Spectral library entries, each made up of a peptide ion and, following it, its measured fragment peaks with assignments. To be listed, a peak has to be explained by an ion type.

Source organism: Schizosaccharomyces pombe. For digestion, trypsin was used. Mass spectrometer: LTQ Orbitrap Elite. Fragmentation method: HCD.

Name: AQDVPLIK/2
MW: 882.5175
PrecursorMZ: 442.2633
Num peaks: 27
129.102 2 y1-H2O
130.085 2 y1-NH3
147.113 9 y1
172.108 5 a2
183.076 24 b2-NH3
200.103 40 b2
211.144 4 internal PL
235.669 1 y4(2+)
244.092 2 internal QD
260.197 7 y2
298.103 2 b3-NH3
312.153 4 internal DVP
315.130 13 b3
324.228 4 internal PLI
373.279 2 y3
386.202 3 a4
397.742 15 y7-H2O(2+)
406.746 10 y7(2+)
414.197 3 b4
425.239 14 internal DVPL
433.261 1 parent-H2O(2+)
433.753 12 parent-NH3(2+)
470.333 42 y4
569.401 14 y5
667.406 1 y6-NH3
684.428 100 y6
795.460 30 y7-NH3
Match probability: 90%

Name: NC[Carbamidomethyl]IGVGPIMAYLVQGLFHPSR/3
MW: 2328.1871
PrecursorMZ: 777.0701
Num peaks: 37
120.080 3 Imm-F
136.075 7 Imm-Y
246.126 4 internal C[Carbamidomethyl]I-CO
247.086 14 a2
258.055 7 b2-NH3
268.167 3 internal GPI
274.121 3 internal C[Carbamidomethyl]I
275.081 93 b2
331.144 3 internal C[Carbamidomethyl]IG
359.204 30 y3
371.139 3 b3-NH3
388.165 30 b3
428.160 7 b4-NH3
445.186 21 b4
462.737 3 y8-NH3(2+)
496.261 13 y4
527.230 3 b5-NH3
544.253 10 b5
584.253 4 b6-NH3
643.328 9 y5
658.863 3 y11(2+)
759.894 5 y13(2+)
771.396 3 parent-NH3(3+)
813.435 20 y7
864.966 26 y15(2+)
893.477 81 y16(2+)
941.494 24 y8
943.008 16 y17(2+)
962.516 3 y18-H2O(2+)
971.522 100 y18(2+)
1028.063 47 y19(2+)
1040.563 16 y9
1153.649 11 y10
1176.545 3 b11
1316.706 16 y11
1387.749 12 y12
1518.781 9 y13
Match probability: 99%

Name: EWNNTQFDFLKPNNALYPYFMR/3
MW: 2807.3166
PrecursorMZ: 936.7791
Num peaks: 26
288.135 38 a2
298.120 37 b2-H2O
316.131 26 b2
326.146 13 internal PNN
357.179 18 y5(2+)
544.216 19 b4
627.255 39 b5-H2O
645.259 24 b5
693.335 48 y11(2+)
713.344 100 y5
757.386 68 y12(2+)
876.411 82 y6
887.458 31 y14(2+)
931.102 43 parent-NH3(3+)
944.966 30 y15(2+)
945.468 44 y15(2+) 13C
989.487 47 y7
1018.509 98 y16(2+)
1060.533 14 y8
1073.516 14 y17-H2O(2+)
1074.028 26 y17-NH3(2+)
1082.537 93 y17(2+)
1133.060 62 y18(2+)
1190.077 36 y19(2+)
1247.119 49 y20(2+)
1385.672 87 y11
Match probability: 99%